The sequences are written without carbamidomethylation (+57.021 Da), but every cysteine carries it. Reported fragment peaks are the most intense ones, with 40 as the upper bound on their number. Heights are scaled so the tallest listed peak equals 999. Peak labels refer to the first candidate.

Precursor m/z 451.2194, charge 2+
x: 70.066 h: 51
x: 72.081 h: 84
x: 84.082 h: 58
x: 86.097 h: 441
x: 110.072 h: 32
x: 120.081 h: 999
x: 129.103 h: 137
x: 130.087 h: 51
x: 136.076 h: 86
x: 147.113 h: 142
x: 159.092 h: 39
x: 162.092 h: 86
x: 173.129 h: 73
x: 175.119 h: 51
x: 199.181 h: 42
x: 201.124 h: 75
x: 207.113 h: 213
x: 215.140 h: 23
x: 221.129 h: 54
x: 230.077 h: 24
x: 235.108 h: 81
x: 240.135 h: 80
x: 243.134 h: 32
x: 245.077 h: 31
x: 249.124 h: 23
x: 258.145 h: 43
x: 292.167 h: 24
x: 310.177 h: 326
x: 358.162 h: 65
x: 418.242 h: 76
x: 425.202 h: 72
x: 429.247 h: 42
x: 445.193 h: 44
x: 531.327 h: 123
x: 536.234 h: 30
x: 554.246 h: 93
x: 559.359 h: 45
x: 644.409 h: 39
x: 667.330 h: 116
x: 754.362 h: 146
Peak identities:
m/z 147.113: y1
m/z 310.177: y2
m/z 425.202: y3
m/z 554.246: y4
m/z 667.330: y5
m/z 754.362: y6
m/z 235.108: b2
m/z 129.103: y1-H2O
m/z 130.087: y1-NH3
m/z 292.167: y2-H2O
m/z 536.234: y4-H2O
m/z 207.113: a2
m/z 173.129: int(SI-CO)
m/z 201.124: int(SI)
m/z 215.140: int(IE-CO)
m/z 243.134: int(IE)
m/z 245.077: int(ED)
m/z 358.162: int(IED)
m/z 445.193: int(SIED)
m/z 84.082: imm. K-NH3
m/z 86.097: imm. L/I
m/z 120.081: imm. F
m/z 136.076: imm. Y
Ranking:
1. FSIEDYK (confidence 99%)
Modifications: none
Formula: C42H60N8O14
Mass error: +1.5 ppm
Cleavages seen: 6 of 6
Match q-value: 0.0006
Taxon: Sordaria macrospora
Measured neutral mass: 900.424 Da
Residues whose order the peaks leave open: none

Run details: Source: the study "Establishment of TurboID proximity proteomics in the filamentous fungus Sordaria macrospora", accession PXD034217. Source species: Sordaria macrospora. The sample: material: mycelium; medium: Sordaria Westergaard's medium with 50 nM biotin and 40 mg/L arginine; time: 4 days growth; treatment: biotin boost 10 µM, 30 min; extract: biotin affinity purification (Strep-Tactin). The peptides result from digestion with trypsin. The measurements were made on Q Exactive HF. Peaks come from MaxQuant's processed lists, in which most multiply charged fragments are given as 1+.